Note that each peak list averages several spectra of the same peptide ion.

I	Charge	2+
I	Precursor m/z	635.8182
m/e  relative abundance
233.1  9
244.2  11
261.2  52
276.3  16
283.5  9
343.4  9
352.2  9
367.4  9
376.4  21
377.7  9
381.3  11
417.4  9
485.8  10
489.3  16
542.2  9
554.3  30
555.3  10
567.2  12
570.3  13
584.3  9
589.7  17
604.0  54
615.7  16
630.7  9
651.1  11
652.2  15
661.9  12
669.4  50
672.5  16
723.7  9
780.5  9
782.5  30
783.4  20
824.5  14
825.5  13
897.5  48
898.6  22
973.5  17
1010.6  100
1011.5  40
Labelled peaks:
* 782.5 = y7
* 897.5 = y8 +D
* 1010.6 = y9 +I
* 489.3 = b4
* 780.5 = b7 +L(+6)DG
* 233.1 = a2
* 244.2 = y2-NH3 or b2-NH3
* 261.2 = y2 or b2
* 783.4 = y7 M+1
* 898.6 = y8 M+1
* 1011.5 = y9 M+1
Possible identities:
  IM(ox)IDL(+6)DGTENK (very high, 99%)
PTMs: oxidation on M2 and a heavy SILAC label on L5
Formula: C46[13C]6H89N13O21S
Theoretical neutral mass: 1269.6218 Da
Share of listed intensity explained: 44%
Bonds covered: 4 of 10
Protein match: Enolase (eno, P0A6P9)
Position in protein: 93-103

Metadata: The sample comes from Escherichia coli. Fragmentation type: HCD. Fragment tolerance: 0.5 m/z.